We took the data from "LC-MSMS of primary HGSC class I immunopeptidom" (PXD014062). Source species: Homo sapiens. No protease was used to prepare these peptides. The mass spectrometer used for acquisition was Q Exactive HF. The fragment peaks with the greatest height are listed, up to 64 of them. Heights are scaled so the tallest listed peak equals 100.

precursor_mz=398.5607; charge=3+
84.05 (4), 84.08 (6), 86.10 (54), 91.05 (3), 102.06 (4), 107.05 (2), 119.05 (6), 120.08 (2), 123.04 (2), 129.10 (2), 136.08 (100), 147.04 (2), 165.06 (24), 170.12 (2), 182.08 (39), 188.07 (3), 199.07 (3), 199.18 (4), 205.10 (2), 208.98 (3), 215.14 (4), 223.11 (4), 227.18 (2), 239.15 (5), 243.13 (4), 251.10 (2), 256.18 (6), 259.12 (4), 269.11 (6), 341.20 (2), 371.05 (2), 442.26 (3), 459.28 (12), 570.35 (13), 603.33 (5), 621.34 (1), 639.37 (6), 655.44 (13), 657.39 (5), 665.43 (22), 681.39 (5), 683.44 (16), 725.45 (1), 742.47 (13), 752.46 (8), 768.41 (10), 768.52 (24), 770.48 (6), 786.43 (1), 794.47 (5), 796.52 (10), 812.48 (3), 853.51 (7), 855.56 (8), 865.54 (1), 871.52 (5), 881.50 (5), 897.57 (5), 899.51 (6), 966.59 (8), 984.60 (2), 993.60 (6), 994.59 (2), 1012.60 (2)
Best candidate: VRWKIIESY
P(correct): 0.99
Alternative assignments: none found
Modifications: none; Mass error: -0.1 ppm; Share of listed intensity explained: 63%; Backbone bonds with an ion: 7 of 8; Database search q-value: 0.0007; Protein: Macrophage colony-stimulating factor 1 receptor (CSF1R, P07333); Location: 548-556
Marked peaks:
84.05 4 imm(E-H2O)
84.08 6 imm(K-NH3)
86.10 54 imm(L/I)
91.05 3 none
102.06 4 imm(E)
107.05 2 none
119.05 6 none
120.08 2 none
123.04 2 none
129.10 2 none
136.08 100 imm(Y)
147.04 2 none
165.06 24 none
170.12 2 none
182.08 39 y1
188.07 3 none
199.07 3 none
199.18 4 internal II-CO
205.10 2 none
208.98 3 none
215.14 4 internal IE-CO
223.11 4 none
227.18 2 internal II
239.15 5 b2-NH3
243.13 4 internal IE
251.10 2 y2-H2O
256.18 6 b2
259.12 4 none
269.11 6 y2
341.20 2 none
371.05 2 none
442.26 3 b3
459.28 12 none
570.35 13 b4
603.33 5 none
621.34 1 none
639.37 6 none
655.44 13 a5
657.39 5 none
665.43 22 b5-H2O
681.39 5 none
683.44 16 b5
725.45 1 none
742.47 13 none
752.46 8 none
768.41 10 none
768.52 24 a6
770.48 6 none
786.43 1 none
794.47 5 none
796.52 10 b6
812.48 3 none
853.51 7 none
855.56 8 none
865.54 1 none
871.52 5 none
881.50 5 none
897.57 5 none
899.51 6 none
966.59 8 none
984.60 2 a8
993.60 6 none
994.59 2 b8-H2O
1012.60 2 b8